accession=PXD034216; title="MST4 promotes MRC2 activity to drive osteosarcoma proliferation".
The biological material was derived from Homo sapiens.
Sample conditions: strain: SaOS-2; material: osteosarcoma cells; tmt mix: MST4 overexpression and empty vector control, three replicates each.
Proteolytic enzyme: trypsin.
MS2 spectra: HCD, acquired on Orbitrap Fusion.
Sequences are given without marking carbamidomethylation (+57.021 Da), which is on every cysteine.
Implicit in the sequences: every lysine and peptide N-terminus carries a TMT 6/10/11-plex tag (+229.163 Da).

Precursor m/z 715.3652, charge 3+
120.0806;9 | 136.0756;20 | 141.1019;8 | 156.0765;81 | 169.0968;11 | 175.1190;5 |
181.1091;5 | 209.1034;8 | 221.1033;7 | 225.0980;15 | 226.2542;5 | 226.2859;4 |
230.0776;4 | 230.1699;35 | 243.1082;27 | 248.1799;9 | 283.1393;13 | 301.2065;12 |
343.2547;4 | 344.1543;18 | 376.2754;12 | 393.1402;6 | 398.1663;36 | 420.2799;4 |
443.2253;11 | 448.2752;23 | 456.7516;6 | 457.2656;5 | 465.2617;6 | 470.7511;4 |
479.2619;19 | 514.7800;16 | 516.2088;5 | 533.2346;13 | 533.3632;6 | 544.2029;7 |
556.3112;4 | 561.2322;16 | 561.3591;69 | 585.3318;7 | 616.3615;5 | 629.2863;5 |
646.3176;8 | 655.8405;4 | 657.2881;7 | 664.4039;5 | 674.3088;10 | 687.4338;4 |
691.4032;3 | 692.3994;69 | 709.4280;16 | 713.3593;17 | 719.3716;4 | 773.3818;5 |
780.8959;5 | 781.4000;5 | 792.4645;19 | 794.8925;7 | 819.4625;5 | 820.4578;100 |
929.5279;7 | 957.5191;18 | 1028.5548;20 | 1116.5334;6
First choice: AFLMQHAPANDYLVTSH
Confidence: 99%
Mods: only the fixed ones
Chemical formula: C94[13C]4H147N24[15N]O27S
Share of listed intensity explained: 82%
Bonds covered: 14 of 16
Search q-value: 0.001
Species: Homo sapiens
Cleavage: one end was not made by the enzyme
Annotated peaks: 820.4578 is b5, 156.0765 is y1, 561.3591 is b3, 692.3994 is b4, 398.1663 is internal PAND, 230.1699 is whole tag, 243.1082 is y2, 448.2752 is b2, 136.0756 is imm Y, 1028.5548 is b7, 792.4645 is a5, 479.2619 is b6^2+, 344.1543 is y3, 957.5191 is b6, 713.3593 is b11^2+, 561.2322 is internal PANDY, 514.7800 is b7^2+, 225.0980 is y2-18, 283.1393 is internal PAN, 301.2065 is b1, 443.2253 is y4, 169.0968 is internal AP, 674.3088 is internal PANDYL, 120.0806 is imm F, 141.1019 is internal AP-28, 209.1034 is internal HA, 929.5279 is a6, 794.8925 is b12^2+, 533.3632 is a3, 393.1402 is internal NDY, 1116.5334 is y10, 664.4039 is a4, 181.1091 is internal HA-28, 420.2799 is a2, 556.3112 is y5, 230.0776 is internal ND, 719.3716 is y6, 655.8405 is b10^2+, 470.7511 is b6-17^2+